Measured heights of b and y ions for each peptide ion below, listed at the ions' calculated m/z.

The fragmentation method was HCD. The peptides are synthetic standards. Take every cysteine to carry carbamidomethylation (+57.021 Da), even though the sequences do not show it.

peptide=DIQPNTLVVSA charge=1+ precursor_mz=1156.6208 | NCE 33
177.087 (int. 7) [y2] 229.118 (int. 59) [b2] 276.155 (int. 8) [y3] 357.177 (int. 100) [b3] 375.224 (int. 3) [y4]
454.230 (int. 8) [b4] 568.273 (int. 7) [b5] 669.320 (int. 50) [b6] 782.404 (int. 69) [b7] 800.451 (int. 32) [y8]
881.473 (int. 32) [b8] 928.510 (int. 2) [y9] 980.541 (int. 5) [b9] 1067.573 (int. 3) [b10]

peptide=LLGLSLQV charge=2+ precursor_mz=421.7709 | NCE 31
118.086 (int. 16) [y1] 227.175 (int. 24) [b2] 246.145 (int. 24) [y2] 484.313 (int. 19) [b5] 597.397 (int. 24) [b6]
616.366 (int. 100) [y6] 729.451 (int. 55) [y7]

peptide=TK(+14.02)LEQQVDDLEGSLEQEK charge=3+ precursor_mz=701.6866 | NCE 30
147.113 (int. 3) [y1] 244.166 (int. 8) [b2] 276.155 (int. 7) [y2] 307.679 (int. 4) [b5++] 357.250 (int. 4) [b3]
371.708 (int. 14) [b6++] 404.214 (int. 12) [y3] 421.243 (int. 4) [b7++] 478.756 (int. 5) [b8++] 486.292 (int. 14) [b4]
516.764 (int. 2) [y9++] 533.257 (int. 22) [y4] 536.269 (int. 15) [b9++] 592.812 (int. 1) [b10++] 614.351 (int. 15) [b5]
646.341 (int. 13) [y5] 733.373 (int. 17) [y6] 742.409 (int. 35) [b6] 790.394 (int. 100) [y7] 841.478 (int. 15) [b7]
919.437 (int. 54) [y8] 956.505 (int. 11) [b8] 1032.521 (int. 7) [y9] 1071.532 (int. 64) [b9] 1147.548 (int. 9) [y10]
1184.616 (int. 12) [b10] 1262.575 (int. 17) [y11]